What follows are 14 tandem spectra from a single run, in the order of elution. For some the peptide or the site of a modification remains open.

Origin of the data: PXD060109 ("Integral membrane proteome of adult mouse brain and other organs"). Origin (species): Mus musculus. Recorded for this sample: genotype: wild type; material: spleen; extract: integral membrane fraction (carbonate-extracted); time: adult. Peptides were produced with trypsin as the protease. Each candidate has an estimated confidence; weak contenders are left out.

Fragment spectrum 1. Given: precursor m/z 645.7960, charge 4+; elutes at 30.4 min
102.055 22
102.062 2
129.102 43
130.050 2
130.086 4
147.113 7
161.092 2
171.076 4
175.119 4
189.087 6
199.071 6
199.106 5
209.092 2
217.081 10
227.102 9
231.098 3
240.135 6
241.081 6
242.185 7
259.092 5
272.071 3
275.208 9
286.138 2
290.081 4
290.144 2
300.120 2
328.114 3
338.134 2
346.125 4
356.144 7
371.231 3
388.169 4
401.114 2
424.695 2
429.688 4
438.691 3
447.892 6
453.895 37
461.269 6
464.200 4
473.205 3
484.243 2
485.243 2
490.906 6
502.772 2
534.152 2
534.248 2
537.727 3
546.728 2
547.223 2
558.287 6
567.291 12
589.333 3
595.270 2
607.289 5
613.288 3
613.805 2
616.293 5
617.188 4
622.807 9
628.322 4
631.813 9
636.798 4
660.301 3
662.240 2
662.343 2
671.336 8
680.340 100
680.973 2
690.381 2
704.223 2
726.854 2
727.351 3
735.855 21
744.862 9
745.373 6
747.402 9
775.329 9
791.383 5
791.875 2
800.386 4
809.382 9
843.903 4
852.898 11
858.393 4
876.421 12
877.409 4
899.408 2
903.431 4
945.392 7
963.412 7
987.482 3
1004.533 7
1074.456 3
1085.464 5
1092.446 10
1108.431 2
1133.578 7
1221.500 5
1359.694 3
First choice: unassigned

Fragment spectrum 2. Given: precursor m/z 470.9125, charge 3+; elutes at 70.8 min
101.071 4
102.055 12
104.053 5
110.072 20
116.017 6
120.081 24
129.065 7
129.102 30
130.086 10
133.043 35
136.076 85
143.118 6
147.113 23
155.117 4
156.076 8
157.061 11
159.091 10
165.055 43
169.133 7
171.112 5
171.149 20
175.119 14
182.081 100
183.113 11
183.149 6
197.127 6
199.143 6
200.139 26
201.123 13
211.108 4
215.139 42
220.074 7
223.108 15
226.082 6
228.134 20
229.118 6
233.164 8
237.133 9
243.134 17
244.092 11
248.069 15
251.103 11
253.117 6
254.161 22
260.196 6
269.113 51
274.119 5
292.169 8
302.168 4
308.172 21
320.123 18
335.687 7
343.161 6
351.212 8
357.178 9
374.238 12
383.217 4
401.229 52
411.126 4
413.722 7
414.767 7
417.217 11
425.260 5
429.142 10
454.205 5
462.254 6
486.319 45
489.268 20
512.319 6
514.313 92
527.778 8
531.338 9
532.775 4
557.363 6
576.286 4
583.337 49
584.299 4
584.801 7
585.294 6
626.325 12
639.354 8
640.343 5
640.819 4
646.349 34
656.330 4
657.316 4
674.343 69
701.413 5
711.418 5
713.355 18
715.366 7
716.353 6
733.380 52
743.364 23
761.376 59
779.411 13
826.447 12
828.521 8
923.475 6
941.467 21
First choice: LENLDLSHN(deam)NLK - probable, 90% or LENLDLSHNN(deam)LK - unlikely, 5%
The doubt is over which residue is modified.
Modified residues: deamidation on N9
Taxon: Mus musculus
Residues the ladder does not order: L1-E2
Fragment ions (best match): 102.06: Imm-E, 110.07: Imm-H, 129.10: y1-18, 130.09: y1-17, 147.11: y1, 215.14: a2, 243.13: b2, 260.20: y2, 357.18: b3, 374.24: y3, 413.72: y7^2, 489.27: y4, 527.78: y9^2, 576.29: y10-17^2, 584.80: y10^2, 585.29: b5, 626.33: y5, 713.36: y6, 826.45: y7, 941.47: y8

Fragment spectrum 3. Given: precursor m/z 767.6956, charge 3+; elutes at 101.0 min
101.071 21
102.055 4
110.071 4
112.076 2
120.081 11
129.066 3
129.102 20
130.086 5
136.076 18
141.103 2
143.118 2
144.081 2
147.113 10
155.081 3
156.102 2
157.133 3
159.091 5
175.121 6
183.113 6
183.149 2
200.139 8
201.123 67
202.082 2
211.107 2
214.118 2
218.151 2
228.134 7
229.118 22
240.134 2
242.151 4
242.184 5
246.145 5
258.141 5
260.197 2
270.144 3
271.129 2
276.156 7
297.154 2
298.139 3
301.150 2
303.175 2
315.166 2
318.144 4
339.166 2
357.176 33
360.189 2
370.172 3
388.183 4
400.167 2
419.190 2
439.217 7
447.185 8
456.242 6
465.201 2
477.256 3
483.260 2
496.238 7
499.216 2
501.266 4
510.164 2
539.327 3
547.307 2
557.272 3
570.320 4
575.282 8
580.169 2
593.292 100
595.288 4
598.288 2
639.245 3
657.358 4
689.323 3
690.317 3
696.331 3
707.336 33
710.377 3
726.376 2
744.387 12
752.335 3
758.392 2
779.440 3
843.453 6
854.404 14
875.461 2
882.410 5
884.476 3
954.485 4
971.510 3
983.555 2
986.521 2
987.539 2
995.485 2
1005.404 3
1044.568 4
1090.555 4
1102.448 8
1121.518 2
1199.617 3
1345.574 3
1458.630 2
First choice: DIQVSSGGVLKDPC(triox)FNPGYEK - probable, 90%
Modified residues: trioxidation on C14
Taxon: Mus musculus
Residues the ladder does not order: D1-I2, S5-L10, K11-D12
Fragment ions: 101.07: Imm-Q, 102.06: Imm-E, 120.08: Imm-F, 129.10: y1-18, 130.09: y1-17, 136.08: Imm-Y, 147.11: y1, 155.08: internal PG, 200.14: internal QV-28, 201.12: a2, 202.08: internal SGG, 211.11: b2-18, 214.12: internal GGV, 228.13: internal QV, 229.12: b2, 242.15: internal IQ, 242.18: internal LK, 258.14: y2-18, 276.16: y2, 297.15: y5^2, 301.15: internal SGGV, 315.17: internal QVS, 318.14: internal PGY, 339.17: b3-18, 357.18: b3, 419.19: y7-17^2, 439.22: y3, 447.19: internal PGYE, 456.24: b4, 496.24: y4, 510.16: internal PC(triox)FN, 575.28: y5-18, 593.29: y5, 689.32: y6-18, 690.32: y6-17, 707.34: y6, 854.40: y7, 1005.40: y8, 1102.45: y9, 1199.62: b12, 1345.57: y11

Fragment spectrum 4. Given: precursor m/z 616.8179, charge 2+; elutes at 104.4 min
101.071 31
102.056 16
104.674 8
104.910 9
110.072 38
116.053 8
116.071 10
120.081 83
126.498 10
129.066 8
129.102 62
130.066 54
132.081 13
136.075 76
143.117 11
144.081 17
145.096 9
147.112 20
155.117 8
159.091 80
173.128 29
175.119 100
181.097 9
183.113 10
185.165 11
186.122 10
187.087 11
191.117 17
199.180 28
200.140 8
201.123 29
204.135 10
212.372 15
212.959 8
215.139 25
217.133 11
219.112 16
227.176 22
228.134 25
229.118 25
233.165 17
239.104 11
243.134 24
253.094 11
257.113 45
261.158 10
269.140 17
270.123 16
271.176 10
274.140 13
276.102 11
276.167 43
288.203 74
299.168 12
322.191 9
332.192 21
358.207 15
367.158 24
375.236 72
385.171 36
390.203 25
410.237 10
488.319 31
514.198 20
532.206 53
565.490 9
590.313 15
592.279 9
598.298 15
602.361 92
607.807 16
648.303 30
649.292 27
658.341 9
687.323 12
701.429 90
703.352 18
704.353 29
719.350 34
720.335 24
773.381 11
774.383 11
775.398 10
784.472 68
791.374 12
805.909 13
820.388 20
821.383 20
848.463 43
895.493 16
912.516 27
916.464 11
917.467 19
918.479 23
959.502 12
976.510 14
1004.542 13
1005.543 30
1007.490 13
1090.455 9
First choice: (fo)-DLQM(ox)VNISLR - probable, 90%
Modified residues: formylation on the N-terminus and oxidation on M4
Taxon: Mus musculus
Residues the ladder does not order: D1-L2
Fragment ions: 101.07: Imm-Q, 175.12: y1, 229.12: a2, 239.10: b2-18, 257.11: b2, 271.18: y2-17, 288.20: y2, 358.21: y3-17, 367.16: b3-18, 375.24: y3, 385.17: b3, 488.32: y4, 514.20: b4-18, 532.21: b4, 602.36: y5, 607.81: p-18^2, 701.43: y6, 784.47: y7-64, 848.46: y7, 959.50: y8-17

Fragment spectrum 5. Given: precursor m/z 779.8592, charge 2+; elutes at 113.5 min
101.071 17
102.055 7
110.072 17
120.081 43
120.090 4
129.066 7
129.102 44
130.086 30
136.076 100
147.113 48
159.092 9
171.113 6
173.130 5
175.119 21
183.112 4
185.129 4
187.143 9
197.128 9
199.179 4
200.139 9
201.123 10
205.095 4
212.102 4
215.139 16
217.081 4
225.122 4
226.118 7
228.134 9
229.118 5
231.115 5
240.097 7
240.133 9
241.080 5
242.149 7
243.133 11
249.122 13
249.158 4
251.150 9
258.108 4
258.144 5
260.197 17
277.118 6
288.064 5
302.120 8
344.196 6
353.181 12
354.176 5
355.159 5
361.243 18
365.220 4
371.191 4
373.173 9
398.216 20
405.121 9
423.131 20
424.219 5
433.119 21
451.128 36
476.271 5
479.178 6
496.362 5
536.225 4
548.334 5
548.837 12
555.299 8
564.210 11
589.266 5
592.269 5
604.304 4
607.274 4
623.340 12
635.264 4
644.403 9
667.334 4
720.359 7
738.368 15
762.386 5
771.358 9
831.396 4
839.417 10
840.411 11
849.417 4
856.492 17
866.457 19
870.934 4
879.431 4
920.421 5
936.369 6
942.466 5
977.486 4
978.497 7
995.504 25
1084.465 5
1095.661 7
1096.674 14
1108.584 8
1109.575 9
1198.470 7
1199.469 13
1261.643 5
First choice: C(pyrocam)GSYLEKDFDTLK - likely, 70% or something else - unlikely, 30%
Fragment ions: 102.06: Imm-E, 120.08: Imm-F, 129.10: y1-18, 130.09: y1-17, 136.08: Imm-Y, 147.11: y1, 187.14: internal TL-28, 197.13: internal TL-18, 215.14: internal TL, 217.08: internal DT, 225.12: internal LE-18, 240.13: internal EK-18, 243.13: internal LE, 258.14: internal EK, 260.20: y2, 288.06: b3, 355.16: internal EKD-18, 361.24: y3, 373.17: internal EKD, 423.13: a4, 433.12: b4-18, 451.13: b4, 476.27: y4, 479.18: internal DFDT, 564.21: b5, 623.34: y5, 720.36: y6-18, 738.37: y6, 866.46: y7, 936.37: b8, 977.49: y8-18, 995.50: y8, 1108.58: y9, 1198.47: b10

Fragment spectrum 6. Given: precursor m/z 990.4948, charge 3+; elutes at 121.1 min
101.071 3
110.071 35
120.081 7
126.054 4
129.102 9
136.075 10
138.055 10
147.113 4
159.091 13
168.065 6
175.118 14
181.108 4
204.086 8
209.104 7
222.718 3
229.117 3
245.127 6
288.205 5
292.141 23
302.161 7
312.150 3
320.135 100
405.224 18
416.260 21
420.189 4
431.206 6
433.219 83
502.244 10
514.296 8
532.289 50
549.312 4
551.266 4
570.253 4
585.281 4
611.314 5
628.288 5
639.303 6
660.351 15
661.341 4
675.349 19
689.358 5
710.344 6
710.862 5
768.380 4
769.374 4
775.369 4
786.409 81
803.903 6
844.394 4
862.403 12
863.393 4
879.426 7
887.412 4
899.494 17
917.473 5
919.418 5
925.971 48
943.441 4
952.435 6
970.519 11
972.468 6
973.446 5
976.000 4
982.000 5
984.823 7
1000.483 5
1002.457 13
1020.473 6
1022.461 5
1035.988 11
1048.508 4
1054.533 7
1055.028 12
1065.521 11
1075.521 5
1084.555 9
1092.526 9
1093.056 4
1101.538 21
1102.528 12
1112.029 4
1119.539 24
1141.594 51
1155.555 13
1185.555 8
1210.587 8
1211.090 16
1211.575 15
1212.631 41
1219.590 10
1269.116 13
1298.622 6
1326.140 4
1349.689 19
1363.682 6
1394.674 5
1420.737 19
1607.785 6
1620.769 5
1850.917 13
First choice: (fo)-GPHLVQSDGTVPFWAHAGNAIPSADQIR - likely, 75% or something else - unlikely, 25%
Fragment ions: 101.07: Imm-Q, 110.07: Imm-H, 120.08: Imm-F, 159.09: Imm-W, 175.12: y1, 181.11: internal AH-28, 209.10: internal AH, 245.13: internal PF, 288.21: y2, 292.14: a3, 320.14: b3, 405.22: a4, 416.26: y3, 431.21: internal PFW, 433.22: b4, 502.24: internal PFWA, 532.29: b5, 551.27: b11-18^2, 639.30: internal PFWAH, 660.35: b6, 675.35: y13^2, 689.36: y6, 710.34: internal PFWAHA, 710.86: y14^2, 769.37: y7-17, 775.37: b14^2, 786.41: y7, 803.90: y15^2, 844.39: b8-18, 862.40: b8, 879.43: b16^2, 899.49: y8, 917.47: y17-17^2, 919.42: b9, 925.97: y17^2, 943.44: b18^2, 970.52: y9, 984.82: p-17^3, 1000.48: b19^2, 1002.46: b10-18, 1020.47: b10, 1035.99: b20^2, 1054.53: y20^2, 1055.03: y20^2 13C, 1084.56: y10, 1092.53: b21^2, 1101.54: b11-18, 1102.53: b11-17, 1112.03: y21^2, 1119.54: b11, 1141.59: y11, 1155.56: y22^2, 1210.59: y23-18^2, 1211.09: b24-18^2, 1211.58: b24-17^2, 1212.63: y12, 1219.59: y23^2, 1269.12: y24^2, 1349.69: y13, 1363.68: b13, 1420.74: y14, 1620.77: b15, 1850.92: y17

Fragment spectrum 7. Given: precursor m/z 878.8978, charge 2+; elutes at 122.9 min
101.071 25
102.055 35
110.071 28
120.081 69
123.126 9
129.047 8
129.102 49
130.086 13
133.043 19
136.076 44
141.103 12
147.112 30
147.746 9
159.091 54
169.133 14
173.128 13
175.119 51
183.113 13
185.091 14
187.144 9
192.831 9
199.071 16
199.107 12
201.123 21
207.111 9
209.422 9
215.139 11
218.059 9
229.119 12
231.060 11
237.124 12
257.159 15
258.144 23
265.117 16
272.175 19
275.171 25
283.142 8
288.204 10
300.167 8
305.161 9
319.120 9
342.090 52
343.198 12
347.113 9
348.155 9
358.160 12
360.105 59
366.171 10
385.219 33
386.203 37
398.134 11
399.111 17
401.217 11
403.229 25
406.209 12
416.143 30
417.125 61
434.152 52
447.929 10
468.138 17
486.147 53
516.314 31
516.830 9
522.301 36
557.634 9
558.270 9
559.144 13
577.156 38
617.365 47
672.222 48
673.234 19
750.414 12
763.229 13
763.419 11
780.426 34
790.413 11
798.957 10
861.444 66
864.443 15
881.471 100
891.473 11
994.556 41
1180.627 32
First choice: (fo)-DSEGC(cam)WITYTLQQK - probable, 90%
Modified residues: formylation on the N-terminus and carbamidomethylation on C5
Taxon: Mus musculus
Residues the ladder does not order: D1-S2
Fragment ions: 101.07: Imm-Q, 102.06: Imm-E, 129.10: y1-18, 130.09: y1-17, 133.04: Imm-C(cam), 136.08: Imm-Y, 147.11: y1, 159.09: Imm-W, 187.14: internal IT-28, 215.14: internal IT, 218.06: internal GC(cam), 231.06: b2, 237.12: internal TY-28, 257.16: y2-18, 258.14: y2-17, 265.12: internal TY, 275.17: y2, 342.09: b3-18, 343.20: internal TLQ, 360.11: b3, 385.22: y3-18, 386.20: y3-17, 399.11: b4-18, 401.22: internal WIT, 403.23: y3, 417.13: b4, 516.31: y4, 559.14: b5-18, 577.16: b5, 617.37: y5, 763.23: b6, 780.43: y6, 864.44: y7-17, 881.47: y7, 994.56: y8, 1180.63: y9

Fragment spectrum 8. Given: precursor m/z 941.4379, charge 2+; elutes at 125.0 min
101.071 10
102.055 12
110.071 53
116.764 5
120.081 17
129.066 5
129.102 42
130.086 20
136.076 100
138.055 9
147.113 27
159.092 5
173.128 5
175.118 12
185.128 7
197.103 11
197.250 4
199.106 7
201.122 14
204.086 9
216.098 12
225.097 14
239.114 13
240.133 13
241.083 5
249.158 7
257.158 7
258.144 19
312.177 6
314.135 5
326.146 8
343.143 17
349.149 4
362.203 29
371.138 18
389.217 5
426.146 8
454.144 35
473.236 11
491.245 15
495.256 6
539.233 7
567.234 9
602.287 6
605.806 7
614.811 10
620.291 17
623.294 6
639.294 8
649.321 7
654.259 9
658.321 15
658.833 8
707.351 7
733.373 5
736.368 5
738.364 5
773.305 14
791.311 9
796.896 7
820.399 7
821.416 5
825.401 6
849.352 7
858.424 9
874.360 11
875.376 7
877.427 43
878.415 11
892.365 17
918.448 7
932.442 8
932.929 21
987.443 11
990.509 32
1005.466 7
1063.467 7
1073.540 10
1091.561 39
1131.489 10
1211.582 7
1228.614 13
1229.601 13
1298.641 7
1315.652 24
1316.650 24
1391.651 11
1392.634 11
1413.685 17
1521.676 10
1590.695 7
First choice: C(pyrocam)FYISHTLGSLEESQK - likely, 70% or something else - unlikely, 30%
Fragment ions: 101.07: Imm-Q, 102.06: Imm-E, 110.07: Imm-H, 120.08: Imm-F, 129.10: y1-18, 130.09: y1-17, 136.08: Imm-Y, 147.11: y1, 173.13: internal IS-28, 197.10: internal SH-28, 201.12: internal IS, 216.10: internal SQ, 225.10: internal SH, 239.11: internal HT, 257.16: y2-18, 258.14: y2-17, 326.15: internal SHT, 362.20: y3, 426.15: a3, 454.14: b3, 473.24: y4-18, 491.25: y4, 539.23: a4, 567.23: b4, 602.29: y5-18, 605.81: y11-18^2, 614.81: y11^2, 620.29: y5, 649.32: y12-18^2, 654.26: b5, 658.32: y12^2, 733.37: y6, 773.31: b6-18, 791.31: b6, 820.40: y7, 874.36: b7-18, 877.43: y8, 892.37: b7, 932.44: p-18^2, 932.93: p-17^2, 987.44: b8-18, 990.51: y9, 1073.54: y10-18, 1091.56: y10, 1131.49: b10-18, 1211.58: y11-17, 1228.61: y11, 1315.65: y12, 1316.65: y12 13C

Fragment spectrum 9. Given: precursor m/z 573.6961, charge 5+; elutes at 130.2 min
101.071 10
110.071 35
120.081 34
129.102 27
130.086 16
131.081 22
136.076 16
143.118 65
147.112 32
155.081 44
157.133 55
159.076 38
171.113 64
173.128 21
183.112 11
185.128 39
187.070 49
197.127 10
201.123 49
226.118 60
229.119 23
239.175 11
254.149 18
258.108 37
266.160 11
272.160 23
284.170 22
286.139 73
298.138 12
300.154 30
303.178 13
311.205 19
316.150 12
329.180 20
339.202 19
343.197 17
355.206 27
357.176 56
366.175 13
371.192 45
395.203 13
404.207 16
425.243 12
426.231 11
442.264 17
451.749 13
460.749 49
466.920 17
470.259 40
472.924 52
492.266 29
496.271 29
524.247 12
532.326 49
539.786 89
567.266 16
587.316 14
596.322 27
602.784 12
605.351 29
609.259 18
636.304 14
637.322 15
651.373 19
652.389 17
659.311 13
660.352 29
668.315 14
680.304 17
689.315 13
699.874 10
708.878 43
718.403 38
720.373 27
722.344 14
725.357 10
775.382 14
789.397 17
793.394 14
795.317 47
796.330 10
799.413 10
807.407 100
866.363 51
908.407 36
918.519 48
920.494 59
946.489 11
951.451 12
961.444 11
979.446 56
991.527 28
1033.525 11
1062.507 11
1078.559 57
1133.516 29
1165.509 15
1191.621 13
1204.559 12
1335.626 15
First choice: VADALAS(fo)AAGHLDDLPGALSALSDLHAHK - likely, 75% or something else - unlikely, 25%
Fragment ions: 110.07: Imm-H, 129.10: y1-18, 130.09: y1-17, 131.08: internal SA-28, 143.12: a2, 147.11: y1, 155.08: internal PG, 157.13: internal AL-28, 159.08: internal SA, 171.11: b2, 173.13: internal LS-28, 183.11: internal LS-18, 185.13: internal AL, 187.07: internal AD, 201.12: internal LS, 226.12: internal PGA, 229.12: internal LD, 254.15: internal ALS-18, 258.11: internal ADA, 266.16: y2-18, 272.16: internal ALS, 284.17: y2, 286.14: b3, 298.14: internal LSD-18, 300.15: internal DAL, 303.18: y5^2, 316.15: internal LSD, 329.18: a4, 339.20: internal LPGA, 343.20: internal ALSA, 355.21: y3, 357.18: b4, 366.18: internal HLD, 371.19: internal ADAL, 395.20: y7-18^2, 404.21: y7^2, 426.23: internal PGALS, 442.26: a5, 451.75: y8-18^2, 460.75: y8^2, 470.26: b5, 472.92: y14^3, 492.27: y4, 496.27: y9^2, 539.79: y10^2, 587.32: y11-18^2, 596.32: y11^2, 605.35: y5, 659.31: b14-18^2, 660.35: y13^2, 668.32: b14^2, 699.87: y14-18^2, 708.88: y14^2, 720.37: y6, 775.38: y23^3, 789.40: y7-18, 807.41: y7, 920.49: y8, 991.53: y9, 1078.56: y10, 1335.63: b14

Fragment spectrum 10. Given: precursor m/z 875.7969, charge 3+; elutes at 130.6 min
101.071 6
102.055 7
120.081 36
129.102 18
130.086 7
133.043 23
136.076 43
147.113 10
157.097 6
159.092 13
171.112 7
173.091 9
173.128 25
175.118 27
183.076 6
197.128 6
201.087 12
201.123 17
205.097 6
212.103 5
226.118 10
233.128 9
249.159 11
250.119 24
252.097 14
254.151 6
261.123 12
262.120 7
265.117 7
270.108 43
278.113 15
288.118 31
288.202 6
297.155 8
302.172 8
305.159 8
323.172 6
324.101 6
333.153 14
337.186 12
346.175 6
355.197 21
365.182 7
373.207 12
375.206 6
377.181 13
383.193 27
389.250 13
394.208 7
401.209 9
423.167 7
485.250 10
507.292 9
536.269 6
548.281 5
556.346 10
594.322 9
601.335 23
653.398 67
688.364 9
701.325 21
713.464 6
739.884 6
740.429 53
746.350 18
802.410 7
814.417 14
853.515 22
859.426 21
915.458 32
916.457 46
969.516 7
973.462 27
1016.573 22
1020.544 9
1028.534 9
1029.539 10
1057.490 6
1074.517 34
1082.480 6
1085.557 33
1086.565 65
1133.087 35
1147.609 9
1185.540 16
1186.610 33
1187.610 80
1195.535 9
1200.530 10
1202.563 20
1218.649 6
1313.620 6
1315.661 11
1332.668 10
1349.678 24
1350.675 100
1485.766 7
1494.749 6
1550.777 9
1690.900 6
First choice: unassigned

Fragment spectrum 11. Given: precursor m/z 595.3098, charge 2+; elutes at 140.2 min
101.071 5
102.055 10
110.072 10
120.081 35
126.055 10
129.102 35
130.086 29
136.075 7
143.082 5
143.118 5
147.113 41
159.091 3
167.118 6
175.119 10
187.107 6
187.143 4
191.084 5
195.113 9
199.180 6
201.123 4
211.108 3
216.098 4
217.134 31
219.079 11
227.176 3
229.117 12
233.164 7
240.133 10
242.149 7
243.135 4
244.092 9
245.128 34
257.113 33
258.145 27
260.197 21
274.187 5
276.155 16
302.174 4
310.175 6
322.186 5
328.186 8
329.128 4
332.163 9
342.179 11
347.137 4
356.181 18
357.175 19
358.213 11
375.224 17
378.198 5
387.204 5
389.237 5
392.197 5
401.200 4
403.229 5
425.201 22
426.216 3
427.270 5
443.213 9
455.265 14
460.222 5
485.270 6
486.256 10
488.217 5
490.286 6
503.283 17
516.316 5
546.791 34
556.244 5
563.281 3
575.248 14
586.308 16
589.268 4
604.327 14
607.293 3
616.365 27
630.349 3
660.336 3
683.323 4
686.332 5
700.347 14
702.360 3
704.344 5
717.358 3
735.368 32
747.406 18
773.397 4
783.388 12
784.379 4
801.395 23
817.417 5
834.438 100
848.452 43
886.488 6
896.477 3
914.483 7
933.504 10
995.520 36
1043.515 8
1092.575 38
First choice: (fo)-DLVSMIQDLK - probable, 90%
Modified residues: formylation on the N-terminus
Residues the ladder does not order: D1-L2
Fragment ions: 101.07: Imm-Q, 129.10: y1-18, 130.09: y1-17, 147.11: y1, 229.12: a2, 257.11: b2, 260.20: y2, 328.19: a3, 332.16: internal SMI, 356.18: b3, 357.18: internal IQD, 375.22: y3, 425.20: b4-18, 443.21: b4, 460.22: internal SMIQ, 485.27: y4-18, 486.26: y4-17, 488.22: internal MIQD, 503.28: y4, 556.24: b5-18, 586.31: p-18^2, 616.37: y5, 747.41: y6, 817.42: y7-17, 834.44: y7, 933.50: y8, 1043.52: b9

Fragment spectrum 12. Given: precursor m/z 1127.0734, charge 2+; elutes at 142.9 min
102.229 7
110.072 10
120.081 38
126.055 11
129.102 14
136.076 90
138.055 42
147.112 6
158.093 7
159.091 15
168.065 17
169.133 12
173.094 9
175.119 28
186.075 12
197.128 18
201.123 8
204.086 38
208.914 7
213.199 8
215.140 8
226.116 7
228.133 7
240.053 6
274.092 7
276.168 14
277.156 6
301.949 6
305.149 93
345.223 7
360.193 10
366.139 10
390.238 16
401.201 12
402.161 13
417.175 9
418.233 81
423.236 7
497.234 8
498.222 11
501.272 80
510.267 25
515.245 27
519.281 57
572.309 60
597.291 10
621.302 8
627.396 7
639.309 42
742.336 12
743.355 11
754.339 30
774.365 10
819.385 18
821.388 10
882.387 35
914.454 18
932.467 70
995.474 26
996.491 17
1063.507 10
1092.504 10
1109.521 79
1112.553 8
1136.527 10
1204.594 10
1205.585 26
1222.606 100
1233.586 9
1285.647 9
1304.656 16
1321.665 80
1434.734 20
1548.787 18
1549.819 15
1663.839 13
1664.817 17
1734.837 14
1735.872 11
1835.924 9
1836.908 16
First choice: (fo)-IYLTADNLVLNLQDESFTR - probable, 90%
Modified residues: formylation on the N-terminus
Taxon: Mus musculus
Residues the ladder does not order: I1-Y2
Fragment ions: 120.08: Imm-F, 136.08: Imm-Y, 158.09: y1-17, 173.09: internal TA, 175.12: y1, 197.13: internal LT-18, 215.14: internal LT, 228.13: internal NL, 276.17: y2, 277.16: a2, 305.15: b2, 390.24: a3, 401.20: internal LTAD, 402.16: internal TADN, 418.23: b3, 423.24: y3, 501.27: b4-18, 510.27: y4, 519.28: b4, 572.31: b5-18, 621.30: y5-18, 639.31: y5, 754.34: y6, 819.39: b7, 882.39: y7, 914.45: b8-18, 932.47: b8, 995.47: y8, 1092.50: y9-17, 1109.52: y9, 1204.59: y10-18, 1205.59: y10-17, 1222.61: y10, 1304.66: y11-17, 1321.67: y11, 1434.73: y12, 1548.79: y13, 1663.84: y14, 1734.84: y15, 1835.92: y16

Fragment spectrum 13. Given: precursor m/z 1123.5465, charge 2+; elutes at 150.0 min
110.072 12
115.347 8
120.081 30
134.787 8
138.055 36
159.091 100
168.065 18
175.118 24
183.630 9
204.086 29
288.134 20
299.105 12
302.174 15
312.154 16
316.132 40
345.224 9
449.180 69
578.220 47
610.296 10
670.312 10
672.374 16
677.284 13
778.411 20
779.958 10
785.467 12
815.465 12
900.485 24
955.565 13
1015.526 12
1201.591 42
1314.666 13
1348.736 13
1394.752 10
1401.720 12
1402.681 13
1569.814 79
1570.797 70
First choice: (fo)-SFWEVPASIWDDINNVGLR - likely, 80% or S(fo)FWEVPASIWDDINNVGLR - unlikely, 10%
The doubt is over which residue is modified.
Taxon: Mus musculus
Fragment ions (best match): 120.08: Imm-F, 159.09: Imm-W, 175.12: y1, 345.22: y3, 449.18: b3, 578.22: b4, 670.31: internal PASIWD, 672.37: y6, 677.28: b5, 785.47: y7, 900.49: y8, 1015.53: y9, 1201.59: y10, 1314.67: y11, 1401.72: y12, 1569.81: y14

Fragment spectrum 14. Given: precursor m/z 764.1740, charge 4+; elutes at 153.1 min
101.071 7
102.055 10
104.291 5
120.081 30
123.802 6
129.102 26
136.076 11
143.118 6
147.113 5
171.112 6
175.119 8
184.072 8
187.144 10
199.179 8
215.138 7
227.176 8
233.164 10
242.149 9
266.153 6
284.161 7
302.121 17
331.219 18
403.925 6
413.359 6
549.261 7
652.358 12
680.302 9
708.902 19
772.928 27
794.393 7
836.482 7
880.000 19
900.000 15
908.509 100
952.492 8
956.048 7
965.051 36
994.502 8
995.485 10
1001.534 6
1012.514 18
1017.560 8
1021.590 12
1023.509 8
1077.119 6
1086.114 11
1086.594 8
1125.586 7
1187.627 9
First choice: GVNSGQGLGIEIIGTLQLVLC(cam)VLATTDRR - probable, 90%
Modified residues: carbamidomethylation on C21
Taxon: Mus musculus
Termini: one end was not made by the enzyme
Residues the ladder does not order: G1-I10, T15-L16, V19-D27
Fragment ions: 101.07: Imm-Q, 102.06: Imm-E, 129.10: a2, 143.12: internal GL-28, 171.11: internal GL, 175.12: y1, 187.14: internal TL-28, 199.18: internal II-28, 215.14: internal TL, 227.18: internal II, 242.15: internal LQ, 331.22: y2, 652.36: y11^2, 708.90: y12^2, 772.93: y13^2, 880.00: y15^2, 900.00: y16-17^2, 908.51: y16^2, 956.05: y17-18^2, 965.05: y17^2, 994.50: b11-18, 995.49: b11-17, 1012.51: b11, 1021.59: y18^2, 1077.12: y19-18^2, 1086.11: y19^2, 1125.59: b12, 1187.63: y10-17